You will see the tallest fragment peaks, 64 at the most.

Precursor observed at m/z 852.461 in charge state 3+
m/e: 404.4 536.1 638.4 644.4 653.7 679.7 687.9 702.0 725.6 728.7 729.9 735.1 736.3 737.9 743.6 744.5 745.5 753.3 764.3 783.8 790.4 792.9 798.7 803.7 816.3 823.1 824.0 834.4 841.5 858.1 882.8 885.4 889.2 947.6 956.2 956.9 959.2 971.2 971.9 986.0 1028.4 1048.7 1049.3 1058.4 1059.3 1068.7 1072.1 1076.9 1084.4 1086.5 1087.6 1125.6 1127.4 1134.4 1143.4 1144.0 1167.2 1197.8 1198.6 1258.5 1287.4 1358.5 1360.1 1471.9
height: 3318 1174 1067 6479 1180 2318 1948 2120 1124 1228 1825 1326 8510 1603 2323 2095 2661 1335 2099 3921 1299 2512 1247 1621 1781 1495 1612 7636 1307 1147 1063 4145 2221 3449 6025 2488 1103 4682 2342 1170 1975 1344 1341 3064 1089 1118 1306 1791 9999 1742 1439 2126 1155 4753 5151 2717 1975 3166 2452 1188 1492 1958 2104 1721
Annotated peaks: 644.4 y5, 743.6 y6 +V, 1028.4 y9 +GDI, 1143.4 y10 +D, 1471.9 y13 +LTN, 736.3 y13^2, 745.5 b7, 1084.4 b10 +LIL, 1197.8 b11 +L, 956.9 b18^2, 725.6 y6-18, 947.6 b18-18^2, 792.9 b15^2 or y14^2, 841.5 b8-17 or b16-18^2
Best candidate: LDKDSEGLILLTNDGDIVNEILR
Match probability: 99%
Modified residues: none; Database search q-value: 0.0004; Species: Trichococcus patagoniensis; Stretches of unproven order: L1-G7, T12-N13, G15-I17, N19-R23

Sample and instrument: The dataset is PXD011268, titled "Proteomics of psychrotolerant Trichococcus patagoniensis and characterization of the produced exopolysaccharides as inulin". The sample material stems from Trichococcus patagoniensis. Sample conditions: strain: DSM 18806T; material: cells; treatment: growth at 30 °C; extract: French press lysate, in-gel tryptic digest; fraction: gel slice c. Protease for the digest: trypsin. Mass spectrometer: LTQ Orbitrap. Fragmentation method: CID. Expect fragment mass errors of up to 0.5 m/z.